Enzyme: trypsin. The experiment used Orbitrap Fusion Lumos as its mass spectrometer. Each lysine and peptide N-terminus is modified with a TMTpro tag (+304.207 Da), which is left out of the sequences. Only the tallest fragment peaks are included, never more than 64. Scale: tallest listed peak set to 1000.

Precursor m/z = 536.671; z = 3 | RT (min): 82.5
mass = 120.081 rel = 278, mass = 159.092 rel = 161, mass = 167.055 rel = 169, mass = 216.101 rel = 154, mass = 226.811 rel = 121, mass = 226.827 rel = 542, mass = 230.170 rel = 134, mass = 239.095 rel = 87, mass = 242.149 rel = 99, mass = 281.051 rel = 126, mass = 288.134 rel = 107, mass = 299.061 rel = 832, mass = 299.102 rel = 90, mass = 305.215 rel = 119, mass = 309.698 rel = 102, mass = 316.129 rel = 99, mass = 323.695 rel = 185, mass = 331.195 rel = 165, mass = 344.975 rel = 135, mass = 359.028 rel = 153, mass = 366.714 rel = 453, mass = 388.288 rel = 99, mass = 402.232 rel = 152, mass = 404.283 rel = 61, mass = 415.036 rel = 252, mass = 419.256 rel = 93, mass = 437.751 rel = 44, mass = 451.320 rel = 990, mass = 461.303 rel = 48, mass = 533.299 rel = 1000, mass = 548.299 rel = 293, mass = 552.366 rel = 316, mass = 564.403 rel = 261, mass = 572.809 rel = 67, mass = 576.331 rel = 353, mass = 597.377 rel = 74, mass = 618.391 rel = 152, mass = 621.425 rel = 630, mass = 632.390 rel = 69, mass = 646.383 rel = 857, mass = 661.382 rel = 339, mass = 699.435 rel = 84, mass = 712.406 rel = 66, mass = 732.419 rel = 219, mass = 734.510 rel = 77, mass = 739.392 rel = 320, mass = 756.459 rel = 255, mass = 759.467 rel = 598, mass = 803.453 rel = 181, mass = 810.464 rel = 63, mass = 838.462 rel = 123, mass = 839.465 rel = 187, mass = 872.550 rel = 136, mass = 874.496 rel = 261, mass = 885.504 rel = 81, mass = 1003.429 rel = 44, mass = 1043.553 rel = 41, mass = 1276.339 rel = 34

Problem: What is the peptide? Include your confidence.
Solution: AGDIAAAIGLK (prob. 99%)

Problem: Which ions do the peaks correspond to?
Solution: internal AIG at 242.149, intact tag at 305.215, y1 at 451.320, b3 at 548.299, y2 at 564.403, y3 at 621.425, b4 at 661.382, b5 at 732.419, y4 at 734.510, b6 at 803.453, b7 at 874.496

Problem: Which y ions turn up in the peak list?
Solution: y1, y2, y3 and y4.